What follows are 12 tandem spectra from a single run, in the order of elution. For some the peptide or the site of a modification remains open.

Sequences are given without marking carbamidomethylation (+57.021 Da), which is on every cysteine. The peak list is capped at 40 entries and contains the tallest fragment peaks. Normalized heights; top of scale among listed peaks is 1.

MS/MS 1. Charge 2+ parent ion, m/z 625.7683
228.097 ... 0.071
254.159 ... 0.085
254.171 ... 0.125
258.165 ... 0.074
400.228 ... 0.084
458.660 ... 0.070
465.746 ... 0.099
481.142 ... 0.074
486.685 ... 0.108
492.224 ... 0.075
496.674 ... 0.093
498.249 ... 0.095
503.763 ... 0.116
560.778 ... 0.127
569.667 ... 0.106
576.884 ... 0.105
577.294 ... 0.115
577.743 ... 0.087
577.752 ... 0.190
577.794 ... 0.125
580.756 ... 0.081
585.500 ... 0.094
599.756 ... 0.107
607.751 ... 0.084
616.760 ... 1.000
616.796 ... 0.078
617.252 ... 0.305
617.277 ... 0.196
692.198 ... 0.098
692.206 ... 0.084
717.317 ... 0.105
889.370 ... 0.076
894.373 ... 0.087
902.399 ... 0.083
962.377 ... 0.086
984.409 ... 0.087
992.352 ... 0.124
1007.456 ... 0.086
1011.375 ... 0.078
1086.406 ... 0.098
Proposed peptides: {"RPSSMY(+79.97)STGGK": "less likely", "RPS(+79.97)SMYSTGGK": "less likely", "RPSS(+79.97)MYSTGGK": "less likely", "RPSSMYS(+79.97)TGGK": "less likely"}
Peak assignments under the best match: 616.760 p-H2O^2; 617.252 p-NH3^2; 486.685 b(8)-H2O^2; 1086.406 b(10)-H2O; 254.159 b(2)

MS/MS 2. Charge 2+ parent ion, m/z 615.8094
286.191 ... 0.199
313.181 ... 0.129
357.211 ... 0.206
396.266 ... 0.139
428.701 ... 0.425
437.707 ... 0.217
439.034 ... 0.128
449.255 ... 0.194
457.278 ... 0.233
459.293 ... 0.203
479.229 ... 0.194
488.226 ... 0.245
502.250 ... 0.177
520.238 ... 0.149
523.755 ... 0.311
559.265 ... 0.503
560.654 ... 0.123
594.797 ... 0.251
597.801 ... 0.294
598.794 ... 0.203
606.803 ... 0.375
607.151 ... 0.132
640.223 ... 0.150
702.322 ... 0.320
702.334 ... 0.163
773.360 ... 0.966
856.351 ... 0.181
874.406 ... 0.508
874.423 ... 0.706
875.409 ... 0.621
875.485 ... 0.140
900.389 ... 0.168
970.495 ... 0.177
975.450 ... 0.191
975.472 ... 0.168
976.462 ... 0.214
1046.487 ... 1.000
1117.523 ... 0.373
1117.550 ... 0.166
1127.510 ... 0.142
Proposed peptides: {"IAATTAY(+79.97)SKPK": "almost certain"}
Share of listed intensity explained: 55%; Protein's organism: Homo sapiens
Peak assignments: 1046.487 y(9); 773.360 y(6); 874.406 y(7); 559.265 y(10)^2; 428.701 y(7)-H2O^2; 606.803 p-H2O^2; 1117.523 y(10); 702.322 y(5); 523.755 y(9)^2; 488.226 y(8)^2; 437.707 y(7)^2; 976.462 y(8) iso1; 357.211 b(4); 459.293 y(4); 479.229 y(8)-H2O^2; 975.450 y(8)

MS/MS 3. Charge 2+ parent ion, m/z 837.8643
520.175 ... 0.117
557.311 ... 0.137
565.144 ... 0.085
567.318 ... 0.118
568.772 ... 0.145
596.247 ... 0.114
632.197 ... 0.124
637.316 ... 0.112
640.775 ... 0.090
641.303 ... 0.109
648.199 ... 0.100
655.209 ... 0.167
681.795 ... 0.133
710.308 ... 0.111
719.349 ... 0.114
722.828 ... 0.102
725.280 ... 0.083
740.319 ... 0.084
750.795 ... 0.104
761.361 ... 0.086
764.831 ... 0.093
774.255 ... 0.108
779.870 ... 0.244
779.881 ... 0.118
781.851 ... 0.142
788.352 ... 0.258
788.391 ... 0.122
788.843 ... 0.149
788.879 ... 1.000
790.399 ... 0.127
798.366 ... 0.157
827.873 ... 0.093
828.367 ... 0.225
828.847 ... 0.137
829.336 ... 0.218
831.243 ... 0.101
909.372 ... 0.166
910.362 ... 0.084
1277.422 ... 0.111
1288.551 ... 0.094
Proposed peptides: {"RASSDLS(+79.97)IASSEEDK": "less likely", "RASSDLSIAS(+79.97)SEEDK": "less likely", "RASS(+79.97)DLSIASSEEDK": "less likely", "RASSDLSIASS(+79.97)EEDK": "less likely"}
Peak assignments under the best match: 788.879 p-H3PO4^2; 829.336 p-NH3^2; 828.847 p-H2O^2; 750.795 y(14)-H2O^2

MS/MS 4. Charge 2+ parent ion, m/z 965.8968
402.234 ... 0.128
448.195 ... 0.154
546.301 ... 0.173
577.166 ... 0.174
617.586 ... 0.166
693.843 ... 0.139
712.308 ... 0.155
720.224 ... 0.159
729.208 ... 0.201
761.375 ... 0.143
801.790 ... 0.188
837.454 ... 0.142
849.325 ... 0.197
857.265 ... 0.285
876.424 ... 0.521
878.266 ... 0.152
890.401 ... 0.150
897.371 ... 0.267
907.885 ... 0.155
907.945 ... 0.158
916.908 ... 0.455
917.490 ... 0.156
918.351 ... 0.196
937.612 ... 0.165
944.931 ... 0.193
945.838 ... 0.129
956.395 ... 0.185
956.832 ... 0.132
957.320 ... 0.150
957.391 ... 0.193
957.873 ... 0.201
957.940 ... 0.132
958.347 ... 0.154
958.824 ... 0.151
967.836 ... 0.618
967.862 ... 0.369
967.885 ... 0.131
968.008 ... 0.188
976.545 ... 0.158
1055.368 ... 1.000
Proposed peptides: {"HCSTY(+79.97)QPTPPLS(+79.97)PASK": "more likely than not", "HCS(+79.97)TYQPTPPLS(+79.97)PASK": "less likely", "HCST(+79.97)YQPTPPLS(+79.97)PASK": "less likely"}
Protein's organism: Homo sapiens
Peak assignments under the best match: 1055.368 b(8); 876.424 y(8); 916.908 p-H3PO4^2; 857.265 b(6); 897.371 y(15)^2; 729.208 b(5); 849.325 b(14)^2; 957.391 p-NH3^2; 976.545 y(10)-H3PO4; 402.234 y(4)

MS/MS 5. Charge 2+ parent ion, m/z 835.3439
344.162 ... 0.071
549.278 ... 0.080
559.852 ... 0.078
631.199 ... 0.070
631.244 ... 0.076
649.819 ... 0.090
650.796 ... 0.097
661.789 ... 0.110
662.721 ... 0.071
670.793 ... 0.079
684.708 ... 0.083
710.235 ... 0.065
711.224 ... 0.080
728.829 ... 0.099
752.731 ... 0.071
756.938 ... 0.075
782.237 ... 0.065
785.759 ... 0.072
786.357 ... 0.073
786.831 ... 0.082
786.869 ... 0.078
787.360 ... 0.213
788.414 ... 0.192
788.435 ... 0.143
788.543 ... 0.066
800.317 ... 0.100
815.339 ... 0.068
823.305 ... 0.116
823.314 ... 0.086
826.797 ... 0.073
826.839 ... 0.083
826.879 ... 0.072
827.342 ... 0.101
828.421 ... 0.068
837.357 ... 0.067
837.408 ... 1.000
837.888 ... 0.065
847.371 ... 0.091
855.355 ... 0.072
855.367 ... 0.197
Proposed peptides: {"AGY(+79.97)GGSHISGY(+79.97)ATLR": "less likely", "AGY(+79.97)GGSHIS(+79.97)GYATLR": "less likely", "AGYGGS(+79.97)HISGY(+79.97)ATLR": "less likely", "AGY(+79.97)GGSHISGYAT(+79.97)LR": "less likely"}
Peak assignments under the best match: 827.342 p-NH3^2 iso1; 847.371 y(7); 823.314 b(8); 826.839 p-NH3^2; 786.357 p-H3PO4^2; 710.235 b(7)

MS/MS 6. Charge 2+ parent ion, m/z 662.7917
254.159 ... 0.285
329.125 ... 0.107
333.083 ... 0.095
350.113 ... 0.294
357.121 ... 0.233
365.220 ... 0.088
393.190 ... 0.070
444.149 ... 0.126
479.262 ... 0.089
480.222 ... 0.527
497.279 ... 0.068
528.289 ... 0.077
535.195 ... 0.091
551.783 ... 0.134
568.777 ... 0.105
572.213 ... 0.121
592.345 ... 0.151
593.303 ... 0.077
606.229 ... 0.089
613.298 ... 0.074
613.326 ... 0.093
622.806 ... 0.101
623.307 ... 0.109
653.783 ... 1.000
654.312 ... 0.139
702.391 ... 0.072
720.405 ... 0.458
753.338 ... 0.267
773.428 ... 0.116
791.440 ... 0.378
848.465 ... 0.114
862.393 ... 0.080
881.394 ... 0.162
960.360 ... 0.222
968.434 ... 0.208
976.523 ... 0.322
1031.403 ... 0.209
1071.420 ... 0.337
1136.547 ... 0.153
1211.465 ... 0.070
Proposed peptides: {"RPGYGAY(+79.97)DAFK": "about even", "RPGY(+79.97)GAYDAFK": "less likely"}
Protein's organism: Homo sapiens
Peak assignments under the best match: 653.783 p-H2O^2; 1071.420 y(9); 254.159 b(2); 960.360 b(8); 1031.403 b(9); 365.220 y(3)

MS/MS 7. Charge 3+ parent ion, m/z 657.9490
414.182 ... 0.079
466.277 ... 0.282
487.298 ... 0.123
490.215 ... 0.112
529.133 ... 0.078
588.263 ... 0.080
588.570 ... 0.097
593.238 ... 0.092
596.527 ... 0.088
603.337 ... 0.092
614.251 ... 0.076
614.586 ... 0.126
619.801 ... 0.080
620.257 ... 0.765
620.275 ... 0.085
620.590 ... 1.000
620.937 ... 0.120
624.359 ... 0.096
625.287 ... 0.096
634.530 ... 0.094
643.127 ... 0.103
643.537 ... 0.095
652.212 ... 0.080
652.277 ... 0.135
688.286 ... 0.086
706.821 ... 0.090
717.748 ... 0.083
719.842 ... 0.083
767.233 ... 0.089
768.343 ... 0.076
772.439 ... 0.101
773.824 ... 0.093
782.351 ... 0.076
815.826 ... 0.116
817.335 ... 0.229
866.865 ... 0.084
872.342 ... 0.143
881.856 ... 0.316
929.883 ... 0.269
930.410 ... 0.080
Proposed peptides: {"LPEEEAECY(+79.97)FHSRPK": "highly likely"}
Share of listed intensity explained: 43%; Protein's organism: Homo sapiens
Peak assignments: 620.590 y(14)^3 iso1; 620.257 y(14)^3; 929.883 y(14)^2; 872.342 y(13)-H2O^2; 652.277 y(9)^2; 487.298 y(4); 624.359 y(5); 625.287 p-H3PO4^3

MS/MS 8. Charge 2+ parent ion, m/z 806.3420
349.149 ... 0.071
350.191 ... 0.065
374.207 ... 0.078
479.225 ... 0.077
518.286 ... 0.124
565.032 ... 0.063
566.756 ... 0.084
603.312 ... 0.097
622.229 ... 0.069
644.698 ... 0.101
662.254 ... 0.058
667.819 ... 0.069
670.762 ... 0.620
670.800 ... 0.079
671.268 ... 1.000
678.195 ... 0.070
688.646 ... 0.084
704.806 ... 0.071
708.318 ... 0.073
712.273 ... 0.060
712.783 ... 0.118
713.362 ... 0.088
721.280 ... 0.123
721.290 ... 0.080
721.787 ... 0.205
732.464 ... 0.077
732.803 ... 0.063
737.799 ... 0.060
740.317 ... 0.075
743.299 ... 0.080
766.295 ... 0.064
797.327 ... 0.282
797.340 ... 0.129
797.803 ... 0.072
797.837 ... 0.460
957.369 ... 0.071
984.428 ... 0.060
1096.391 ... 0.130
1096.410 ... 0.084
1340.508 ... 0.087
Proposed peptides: {"LGTPFSQDSSY(+79.97)SSR": "about even", "LGTPFSQDS(+79.97)SYSSR": "less likely", "LGTPFSQDSS(+79.97)YSSR": "less likely", "LGTPFSQDSSYS(+79.97)SR": "less likely"}
Peak assignments under the best match: 671.268 y(11)^2 iso1; 670.762 y(11)^2; 797.327 p-H2O^2; 721.787 y(12)^2 iso1; 1096.391 y(9); 721.280 y(12)^2; 603.312 b(6); 713.362 b(7)-H2O; 1340.508 y(11); 622.229 y(10)^2; 712.273 y(12)-H2O^2; 662.254 y(11)-NH3^2

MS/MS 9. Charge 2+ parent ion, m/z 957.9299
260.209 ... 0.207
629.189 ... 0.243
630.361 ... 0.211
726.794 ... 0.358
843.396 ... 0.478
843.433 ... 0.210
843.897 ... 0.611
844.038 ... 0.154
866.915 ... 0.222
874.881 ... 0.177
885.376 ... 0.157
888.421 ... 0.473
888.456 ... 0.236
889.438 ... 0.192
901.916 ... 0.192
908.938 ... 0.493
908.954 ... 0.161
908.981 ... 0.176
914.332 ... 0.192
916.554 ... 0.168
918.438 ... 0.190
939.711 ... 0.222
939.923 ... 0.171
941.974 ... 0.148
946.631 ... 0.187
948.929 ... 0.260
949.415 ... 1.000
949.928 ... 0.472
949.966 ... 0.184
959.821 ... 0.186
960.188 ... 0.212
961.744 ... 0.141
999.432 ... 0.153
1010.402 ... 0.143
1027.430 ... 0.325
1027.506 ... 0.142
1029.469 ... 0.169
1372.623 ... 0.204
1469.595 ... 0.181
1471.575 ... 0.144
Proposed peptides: {"NDVGY(+79.97)RELPETDADLK": "highly likely"}
Share of listed intensity explained: 47%; Protein's organism: Homo sapiens
Peak assignments: 949.415 p-NH3^2; 843.897 y(14)^2 iso1; 908.938 p-H3PO4^2; 843.396 y(14)^2; 888.421 y(8); 726.794 b(12)-NH3^2; 1027.430 b(8); 948.929 p-H2O^2; 629.189 b(5); 914.332 b(7); 1469.595 b(12); 1010.402 b(8)-NH3

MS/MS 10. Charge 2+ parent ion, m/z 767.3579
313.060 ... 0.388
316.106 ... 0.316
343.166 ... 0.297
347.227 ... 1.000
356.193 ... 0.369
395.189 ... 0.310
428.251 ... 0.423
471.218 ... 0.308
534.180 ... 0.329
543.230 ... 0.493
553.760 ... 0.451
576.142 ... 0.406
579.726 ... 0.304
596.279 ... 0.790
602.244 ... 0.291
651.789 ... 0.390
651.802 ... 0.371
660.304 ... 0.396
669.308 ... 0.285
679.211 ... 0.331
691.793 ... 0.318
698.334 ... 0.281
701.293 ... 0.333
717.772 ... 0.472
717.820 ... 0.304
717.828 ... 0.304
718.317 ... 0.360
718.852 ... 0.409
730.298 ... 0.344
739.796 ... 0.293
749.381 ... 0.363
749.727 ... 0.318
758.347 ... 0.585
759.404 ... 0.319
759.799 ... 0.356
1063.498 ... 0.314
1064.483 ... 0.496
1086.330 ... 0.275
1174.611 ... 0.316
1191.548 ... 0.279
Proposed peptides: {"VDQQSCY(+79.97)IIISK": "about even", "VDQQS(+79.97)CYIIISK": "less likely"}
Protein's organism: Homo sapiens
Peak assignments under the best match: 347.227 y(3); 596.279 y(9)^2; 758.347 p-H2O^2; 660.304 y(10)^2; 651.789 y(10)-NH3^2; 718.317 y(11)^2 iso1; 1063.498 y(8); 471.218 b(4); 717.820 y(11)^2; 343.166 b(3); 1191.548 y(9)

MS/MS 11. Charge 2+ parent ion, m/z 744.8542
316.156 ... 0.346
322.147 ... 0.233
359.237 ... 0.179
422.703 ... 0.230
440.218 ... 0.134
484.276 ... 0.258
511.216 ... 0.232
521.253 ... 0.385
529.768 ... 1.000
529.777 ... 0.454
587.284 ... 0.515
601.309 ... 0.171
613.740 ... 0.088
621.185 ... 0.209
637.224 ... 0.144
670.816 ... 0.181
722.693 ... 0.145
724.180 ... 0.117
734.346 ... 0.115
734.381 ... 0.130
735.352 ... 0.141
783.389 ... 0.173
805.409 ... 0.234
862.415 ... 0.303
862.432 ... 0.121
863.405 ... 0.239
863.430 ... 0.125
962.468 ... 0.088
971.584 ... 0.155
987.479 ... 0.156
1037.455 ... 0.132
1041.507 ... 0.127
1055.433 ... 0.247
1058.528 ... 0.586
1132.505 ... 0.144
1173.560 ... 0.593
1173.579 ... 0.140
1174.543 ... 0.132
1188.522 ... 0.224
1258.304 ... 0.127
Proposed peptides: {"DTVDPVQDEMLAR": "highly likely"}
Share of listed intensity explained: 48%; Protein's organism: Homo sapiens
Peak assignments: 529.768 y(9)^2; 1173.560 y(10); 1058.528 y(9); 587.284 y(10)^2; 521.253 y(9)-NH3^2; 316.156 b(3); 862.415 y(7); 422.703 y(7)-H2O^2; 359.237 y(3); 601.309 y(5)-H2O; 1041.507 y(9)-NH3; 734.346 y(6)

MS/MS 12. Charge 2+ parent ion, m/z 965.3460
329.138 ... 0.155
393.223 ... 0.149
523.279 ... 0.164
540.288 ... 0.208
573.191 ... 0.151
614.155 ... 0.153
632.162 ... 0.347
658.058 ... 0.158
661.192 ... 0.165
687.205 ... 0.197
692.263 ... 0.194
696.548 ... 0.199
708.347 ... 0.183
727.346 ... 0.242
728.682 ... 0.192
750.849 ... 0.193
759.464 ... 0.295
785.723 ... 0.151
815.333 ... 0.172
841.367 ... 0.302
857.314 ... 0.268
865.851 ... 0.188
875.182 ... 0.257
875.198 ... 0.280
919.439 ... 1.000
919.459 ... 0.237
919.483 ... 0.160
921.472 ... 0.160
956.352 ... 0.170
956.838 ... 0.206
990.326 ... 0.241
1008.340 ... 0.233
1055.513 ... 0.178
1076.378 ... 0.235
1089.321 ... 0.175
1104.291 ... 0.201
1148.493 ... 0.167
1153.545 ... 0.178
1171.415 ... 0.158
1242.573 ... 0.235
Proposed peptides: {"TDGDY(+79.97)Y(+79.97)TLDDMFVSK": "highly likely"}
Share of listed intensity explained: 25%; Protein's organism: Homo sapiens
Peak assignments: 632.162 b(5); 841.367 y(7); 857.314 y(13)^2; 875.182 b(6); 956.838 p-NH3^2; 708.347 y(6)-H2O; 1055.513 y(9); 1089.321 b(8); 956.352 p-H2O^2; 614.155 b(5)-H2O

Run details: Organism of origin: Homo sapiens. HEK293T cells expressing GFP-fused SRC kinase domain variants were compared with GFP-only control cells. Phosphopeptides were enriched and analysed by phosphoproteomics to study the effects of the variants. Sample conditions: strain: HEK293T; material: cell lysate; extract: TiO2 phosphopeptide enrichment. Cleaved with trypsin.